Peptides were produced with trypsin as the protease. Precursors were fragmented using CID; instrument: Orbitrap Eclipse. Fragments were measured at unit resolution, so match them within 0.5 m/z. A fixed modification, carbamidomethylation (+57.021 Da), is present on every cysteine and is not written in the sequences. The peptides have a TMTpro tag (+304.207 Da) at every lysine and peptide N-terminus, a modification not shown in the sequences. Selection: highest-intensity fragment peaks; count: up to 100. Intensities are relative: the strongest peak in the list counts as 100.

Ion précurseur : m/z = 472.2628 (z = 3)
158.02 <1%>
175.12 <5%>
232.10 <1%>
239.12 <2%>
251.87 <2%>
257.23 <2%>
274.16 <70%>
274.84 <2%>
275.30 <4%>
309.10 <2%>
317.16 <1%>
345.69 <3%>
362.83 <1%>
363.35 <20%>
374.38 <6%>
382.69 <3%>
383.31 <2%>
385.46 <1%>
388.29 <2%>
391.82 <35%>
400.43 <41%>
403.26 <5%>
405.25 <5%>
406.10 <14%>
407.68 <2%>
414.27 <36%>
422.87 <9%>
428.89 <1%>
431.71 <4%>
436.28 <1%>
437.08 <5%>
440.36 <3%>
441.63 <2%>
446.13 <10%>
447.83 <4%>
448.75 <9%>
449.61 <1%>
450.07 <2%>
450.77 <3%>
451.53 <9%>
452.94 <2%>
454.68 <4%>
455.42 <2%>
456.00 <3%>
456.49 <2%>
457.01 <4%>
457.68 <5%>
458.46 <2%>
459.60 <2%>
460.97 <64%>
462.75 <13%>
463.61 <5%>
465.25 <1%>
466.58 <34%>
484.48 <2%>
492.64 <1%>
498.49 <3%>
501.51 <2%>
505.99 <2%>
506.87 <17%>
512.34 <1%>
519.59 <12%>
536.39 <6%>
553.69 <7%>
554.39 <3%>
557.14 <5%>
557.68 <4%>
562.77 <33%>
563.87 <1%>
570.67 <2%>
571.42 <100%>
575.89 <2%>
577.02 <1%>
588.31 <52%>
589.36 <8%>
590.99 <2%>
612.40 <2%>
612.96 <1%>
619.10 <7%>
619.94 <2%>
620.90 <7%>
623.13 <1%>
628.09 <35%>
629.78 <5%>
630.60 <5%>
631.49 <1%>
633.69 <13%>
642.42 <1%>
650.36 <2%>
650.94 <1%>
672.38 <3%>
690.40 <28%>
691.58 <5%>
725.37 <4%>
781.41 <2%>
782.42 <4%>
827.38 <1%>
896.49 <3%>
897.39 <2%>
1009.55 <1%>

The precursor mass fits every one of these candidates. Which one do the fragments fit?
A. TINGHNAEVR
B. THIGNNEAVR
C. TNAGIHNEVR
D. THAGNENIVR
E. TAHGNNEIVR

Candidate A: TINGHNAEVR.

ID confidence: 99%
Marked peaks: 175.12 y1 | 274.16 y2 | 363.35 y6²⁺ | 391.82 y7²⁺ | 403.26 y3 | 406.10 b1 | 414.27 b5²⁺ | 448.75 y8²⁺ | 462.75 b6-NH3²⁺ or b6-H2O²⁺ | 466.58 parent-H2O³⁺ | 506.87 b7²⁺ | 519.59 b2 | 571.42 b8²⁺ | 588.31 y5 | 589.36 y5 13C | 620.90 b9²⁺ | 672.38 b4-H2O | 690.40 b4 | 691.58 b4 13C | 725.37 y6 | 782.42 y7 | 896.49 y8 | 897.39 y8 13C